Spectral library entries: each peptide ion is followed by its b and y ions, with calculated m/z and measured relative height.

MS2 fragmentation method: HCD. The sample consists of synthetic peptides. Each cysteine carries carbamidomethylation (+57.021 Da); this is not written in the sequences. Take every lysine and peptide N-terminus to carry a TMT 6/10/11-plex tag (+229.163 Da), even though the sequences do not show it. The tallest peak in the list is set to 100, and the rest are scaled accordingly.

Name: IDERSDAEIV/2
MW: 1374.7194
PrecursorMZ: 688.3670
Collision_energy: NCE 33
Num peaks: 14
118.086 4 y1
231.170 11 y2
343.254 9 b1
415.732 5 b5(2+)
458.281 52 b2
473.246 71 b6(2+)
508.764 9 b7(2+)
573.285 100 b8(2+)
587.324 8 b3
629.827 62 b9(2+)
789.410 7 y7
918.453 35 y8
1033.480 7 y9
1145.564 8 b8

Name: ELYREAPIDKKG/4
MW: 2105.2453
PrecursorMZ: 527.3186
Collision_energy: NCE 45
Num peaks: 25
359.213 85 b1
372.578 6 y6(3+)
395.781 78 y3(2+)
396.234 45 b4(2+)
433.297 29 y2
453.295 34 y4(2+)
460.756 21 b5(2+)
472.297 100 b2
491.305 3 y9(3+)
496.274 14 b6(2+)
509.837 31 y5(2+)
544.801 7 b7(2+)
545.659 4 y10(3+)
558.363 89 y6(2+)
558.659 2 b10(3+)
583.354 11 y11(3+)
593.882 23 y7(2+)
601.343 6 b8(2+)
658.403 13 y8(2+)
658.856 58 b9(2+)
790.555 2 y3
920.504 3 b5
991.541 3 b6
1088.594 3 b7
1316.705 12 b9

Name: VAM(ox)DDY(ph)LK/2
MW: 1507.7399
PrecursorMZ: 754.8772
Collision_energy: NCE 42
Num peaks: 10
329.239 100 b1
376.276 85 y1
400.276 56 b2
489.360 28 y2
547.311 2 b3
662.338 3 b4
732.389 29 y3
777.365 5 b5
847.416 23 y4
962.443 12 y5

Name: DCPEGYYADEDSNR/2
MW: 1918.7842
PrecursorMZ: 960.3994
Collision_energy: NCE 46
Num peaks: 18
175.119 66 y1
289.162 10 y2
345.197 100 b1
376.194 93 y3
491.221 16 y4
505.228 48 b2
620.263 28 y5
731.323 23 b4
735.290 4 y6
788.345 44 b5
806.328 4 y7
969.391 3 y8
1114.471 2 b7
1132.454 1 y9
1189.476 4 y10
1300.535 1 b9
1415.571 1 y12
1575.602 1 y13